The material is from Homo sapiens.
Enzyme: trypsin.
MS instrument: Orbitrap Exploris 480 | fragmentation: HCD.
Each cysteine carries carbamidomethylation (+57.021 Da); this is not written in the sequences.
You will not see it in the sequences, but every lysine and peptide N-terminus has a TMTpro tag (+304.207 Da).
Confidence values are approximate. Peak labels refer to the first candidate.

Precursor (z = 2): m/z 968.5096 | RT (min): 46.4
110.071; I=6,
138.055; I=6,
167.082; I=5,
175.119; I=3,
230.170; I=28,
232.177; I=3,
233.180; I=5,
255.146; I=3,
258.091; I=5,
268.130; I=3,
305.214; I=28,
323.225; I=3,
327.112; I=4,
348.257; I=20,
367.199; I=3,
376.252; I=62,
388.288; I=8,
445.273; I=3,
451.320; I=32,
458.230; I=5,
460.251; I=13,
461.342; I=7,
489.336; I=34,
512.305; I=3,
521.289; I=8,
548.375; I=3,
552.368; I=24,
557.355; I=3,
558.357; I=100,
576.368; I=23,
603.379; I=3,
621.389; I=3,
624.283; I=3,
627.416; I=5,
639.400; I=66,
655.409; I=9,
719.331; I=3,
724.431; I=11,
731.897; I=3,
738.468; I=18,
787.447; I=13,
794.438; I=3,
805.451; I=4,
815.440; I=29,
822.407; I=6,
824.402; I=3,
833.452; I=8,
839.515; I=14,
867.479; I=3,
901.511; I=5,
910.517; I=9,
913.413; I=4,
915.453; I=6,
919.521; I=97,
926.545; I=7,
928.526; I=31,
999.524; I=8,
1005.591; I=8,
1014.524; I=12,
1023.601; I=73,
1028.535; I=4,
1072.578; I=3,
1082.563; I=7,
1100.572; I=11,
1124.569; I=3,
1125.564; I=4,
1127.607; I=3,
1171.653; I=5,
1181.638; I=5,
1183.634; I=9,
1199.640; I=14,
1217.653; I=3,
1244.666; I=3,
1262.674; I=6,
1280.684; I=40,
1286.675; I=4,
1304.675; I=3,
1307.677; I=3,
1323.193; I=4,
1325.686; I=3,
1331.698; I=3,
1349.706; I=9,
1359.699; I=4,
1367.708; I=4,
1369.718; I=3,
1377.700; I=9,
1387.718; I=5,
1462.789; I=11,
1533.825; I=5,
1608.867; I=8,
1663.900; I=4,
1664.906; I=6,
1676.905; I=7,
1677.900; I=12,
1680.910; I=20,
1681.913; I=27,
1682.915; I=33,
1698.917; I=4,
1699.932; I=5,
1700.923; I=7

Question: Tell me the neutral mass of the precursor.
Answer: The m/z less the proton mass (1.00728), all multiplied by 2, is 1935.005 Da.

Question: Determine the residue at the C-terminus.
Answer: The residue is lysine (K).

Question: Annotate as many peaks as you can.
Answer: 451.320 (y1) | 552.368 (y2) | 639.400 (y3) | 738.468 (y4) | 839.515 (y5) | 926.545 (y6) | 1023.601 (y7) | 512.305 (y7++) | 1183.634 (y8) | 1280.684 (y9) | 376.252 (b1) | 489.336 (b2) | 913.413 (b5) | 621.389 (y3-H2O) | 1005.591 (y7-H2O) | 1262.674 (y9-H2O) | 1349.706 (y10-H3PO4) | 1462.789 (y11-H3PO4) | 731.897 (y11-H3PO4++) | 558.357 (b3-H3PO4) | 655.409 (b4-H3PO4) | 815.440 (b5-H3PO4) | 999.524 (b7-H3PO4) | 1100.572 (b8-H3PO4) | 1199.640 (b9-H3PO4) | 1286.675 (b10-H3PO4) | 1387.718 (b11-H3PO4) | 348.257 (a1) | 461.342 (a2) | 919.521 (prec-H3PO4++) | 258.091 (int PC) | 305.214 (whole tag)

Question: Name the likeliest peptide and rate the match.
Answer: ALS[+79.9663]PCPSTVSTK
How sure: 99%
Other candidates: none found

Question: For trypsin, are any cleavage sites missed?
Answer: No missed cleavages.

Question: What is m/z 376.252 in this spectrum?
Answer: The identity of the m/z 376.252 peak is b1: the first residue (A), charge 1+.

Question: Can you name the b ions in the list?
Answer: b1, b2 and b5.

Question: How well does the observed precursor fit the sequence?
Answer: Taking 968.5090 as the calculated m/z, the error equals +0.7 ppm.